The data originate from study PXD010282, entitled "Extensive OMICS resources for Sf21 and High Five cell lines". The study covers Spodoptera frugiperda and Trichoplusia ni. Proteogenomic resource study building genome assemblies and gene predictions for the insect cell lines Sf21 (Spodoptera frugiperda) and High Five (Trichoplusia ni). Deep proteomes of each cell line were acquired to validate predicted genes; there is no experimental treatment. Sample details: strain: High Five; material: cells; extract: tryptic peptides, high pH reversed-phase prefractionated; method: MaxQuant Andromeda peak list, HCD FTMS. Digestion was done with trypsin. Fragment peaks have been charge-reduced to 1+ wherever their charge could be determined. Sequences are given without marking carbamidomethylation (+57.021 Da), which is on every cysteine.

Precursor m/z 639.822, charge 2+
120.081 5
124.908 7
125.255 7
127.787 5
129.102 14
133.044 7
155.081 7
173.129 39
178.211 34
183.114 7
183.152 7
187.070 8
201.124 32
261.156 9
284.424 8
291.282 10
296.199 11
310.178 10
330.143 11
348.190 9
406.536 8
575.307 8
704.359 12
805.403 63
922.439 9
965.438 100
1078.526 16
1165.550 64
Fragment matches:
ion	m/z
y1-H2O	129.102
imm(C(cam))	133.044
a2	173.129
b2-H2O	183.114
b2	201.124
y2	261.156
b3-H2O	296.199
y3	348.190
y5	575.307
y6	704.359
y7	805.403
y8	965.438
y9	1078.526
y10	1165.550
Top hit: ISLCTENLSNK - 99%
PTMs: only the fixed ones; Chemical formula: C52H91N15O20S; Calculated monoisotopic mass: 1277.6286 Da; Bonds covered: 8 of 10; From protein: Uncharacterized protein LOC113504407 isoform X1 (LOC113504407, A0A7E5WNY6); Position in protein: 600-610; Species: Trichoplusia ni